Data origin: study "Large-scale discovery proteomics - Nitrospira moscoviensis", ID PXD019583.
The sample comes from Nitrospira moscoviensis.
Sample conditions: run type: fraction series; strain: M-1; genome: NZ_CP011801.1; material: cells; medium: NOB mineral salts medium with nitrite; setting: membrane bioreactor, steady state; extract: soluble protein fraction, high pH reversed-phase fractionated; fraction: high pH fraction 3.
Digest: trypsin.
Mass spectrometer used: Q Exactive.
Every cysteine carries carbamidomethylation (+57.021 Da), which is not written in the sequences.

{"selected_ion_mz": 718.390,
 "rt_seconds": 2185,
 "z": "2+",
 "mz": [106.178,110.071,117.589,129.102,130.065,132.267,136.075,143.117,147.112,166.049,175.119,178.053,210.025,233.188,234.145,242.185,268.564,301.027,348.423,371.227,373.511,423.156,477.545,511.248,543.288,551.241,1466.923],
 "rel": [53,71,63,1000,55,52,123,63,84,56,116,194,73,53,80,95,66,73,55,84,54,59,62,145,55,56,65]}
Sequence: LKEAQELLYNSK
ID confidence: highly likely
Monoisotopic mass: 1434.7718 Da
Matched intensity: 54%
Organism: Nitrospira moscoviensis
Precursor neutral mass: 1434.765 Da
Peaks accounted for:
y1	147.112
y2	234.145
y4	511.248
b2	242.185
b3	371.227
y1-H2O	129.102
imm. Y	136.075